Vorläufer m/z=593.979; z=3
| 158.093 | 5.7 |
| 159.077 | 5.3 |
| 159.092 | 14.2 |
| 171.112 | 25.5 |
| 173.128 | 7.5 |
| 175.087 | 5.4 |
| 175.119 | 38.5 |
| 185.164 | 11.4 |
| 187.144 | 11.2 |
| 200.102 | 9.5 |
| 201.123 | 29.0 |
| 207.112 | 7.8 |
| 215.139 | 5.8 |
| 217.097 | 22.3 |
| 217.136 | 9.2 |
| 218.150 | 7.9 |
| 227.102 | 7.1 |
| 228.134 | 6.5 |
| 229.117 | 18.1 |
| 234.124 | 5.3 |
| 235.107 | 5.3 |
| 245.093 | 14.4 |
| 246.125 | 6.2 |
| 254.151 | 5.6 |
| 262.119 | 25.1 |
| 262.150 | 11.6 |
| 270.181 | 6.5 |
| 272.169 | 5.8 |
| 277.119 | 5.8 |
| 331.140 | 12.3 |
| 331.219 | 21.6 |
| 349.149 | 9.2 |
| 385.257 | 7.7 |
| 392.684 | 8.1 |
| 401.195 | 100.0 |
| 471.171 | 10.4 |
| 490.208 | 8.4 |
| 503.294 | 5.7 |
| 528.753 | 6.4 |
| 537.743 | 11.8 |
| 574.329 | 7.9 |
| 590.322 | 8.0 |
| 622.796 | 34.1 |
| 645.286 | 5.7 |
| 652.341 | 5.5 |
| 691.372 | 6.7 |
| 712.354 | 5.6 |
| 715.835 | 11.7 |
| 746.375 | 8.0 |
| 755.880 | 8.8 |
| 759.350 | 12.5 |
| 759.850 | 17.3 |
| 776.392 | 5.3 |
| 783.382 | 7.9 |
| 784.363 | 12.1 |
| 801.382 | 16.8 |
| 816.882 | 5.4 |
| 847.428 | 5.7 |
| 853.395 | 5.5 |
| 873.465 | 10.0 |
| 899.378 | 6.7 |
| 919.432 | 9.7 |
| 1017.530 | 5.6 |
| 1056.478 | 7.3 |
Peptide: GLVAQLAAHGATEDEVAK, probability 0.90
PTMs: none | Backbone bonds with an ion: 5 of 17 | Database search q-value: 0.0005 | Protein's organism: Ruegeria pomeroyi | Precursor neutral mass: 1778.915 Da
Marked peaks: [(171.11, "b2+"), (201.12, "y2-NH3+"), (218.15, "y2+"), (270.18, "b3+"), (528.75, "y10++"), (755.88, "y15++"), (919.43, "y9+")]
Another precursor seems to contribute: VAGITPEIMEK [z=2] - b3+ 228.13, y6+ 746.38, y7+ 847.43, y9+ 1017.53

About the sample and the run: The study's record names Alteromonas macleodii and Ruegeria pomeroyi DSS-3. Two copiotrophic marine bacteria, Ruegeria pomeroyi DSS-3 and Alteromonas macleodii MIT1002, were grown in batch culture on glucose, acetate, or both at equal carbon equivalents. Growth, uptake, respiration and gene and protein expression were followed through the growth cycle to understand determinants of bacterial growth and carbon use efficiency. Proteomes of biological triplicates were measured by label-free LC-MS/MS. Recorded for this sample: strain: DSS-3; material: cells; medium: acetate. The peptides come from proteins digested with trypsin. The spectra were recorded on Orbitrap Fusion.